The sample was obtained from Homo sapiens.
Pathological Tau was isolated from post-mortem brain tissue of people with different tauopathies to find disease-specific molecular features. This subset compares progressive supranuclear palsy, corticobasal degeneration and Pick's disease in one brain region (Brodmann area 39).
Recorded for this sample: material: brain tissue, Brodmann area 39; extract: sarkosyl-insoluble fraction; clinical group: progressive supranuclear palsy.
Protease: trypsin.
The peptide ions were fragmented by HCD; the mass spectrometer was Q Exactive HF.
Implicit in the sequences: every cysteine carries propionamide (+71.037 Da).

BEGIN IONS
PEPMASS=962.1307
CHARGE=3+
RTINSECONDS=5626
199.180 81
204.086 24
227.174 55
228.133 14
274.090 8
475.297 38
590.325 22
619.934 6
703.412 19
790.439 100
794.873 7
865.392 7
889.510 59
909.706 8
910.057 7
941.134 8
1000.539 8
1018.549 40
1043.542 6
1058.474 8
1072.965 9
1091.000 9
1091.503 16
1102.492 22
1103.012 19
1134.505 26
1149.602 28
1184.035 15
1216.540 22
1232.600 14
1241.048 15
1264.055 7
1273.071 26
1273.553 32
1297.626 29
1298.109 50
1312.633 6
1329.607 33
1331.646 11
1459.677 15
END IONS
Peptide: LILNYSPRDEEEEM[Oxidation]MEVSLDATKR
P(correct): 90%
Other candidates: LILNYSPRDEEEEMM[Oxidation]EVSLDATKR (prob. 5%)
The site of the modification is ambiguous.
Theoretical neutral mass: 2883.3630 Da
Error: +2.5 ppm
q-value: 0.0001
Protein's organism: Homo sapiens
Measured neutral mass: 2883.370 Da
Fragment assignments (top candidate): 475.30 is y4, 590.33 is y5, 703.41 is y6, 790.44 is y7, 889.51 is y8, 1018.55 is y9, 1149.60 is y10, 1091.00 is y18^2+, 1134.51 is y19^2+, 1273.07 is y21^2+, 1329.61 is y22^2+, 227.17 is b2, 794.87 is b13^2+, 1091.50 is b18^2+, 1241.05 is b21^2+, 1000.54 is y9-H2O, 1264.06 is y21-H2O^2+, 1312.63 is b11-H2O, 199.18 is a2, 228.13 is internal-LN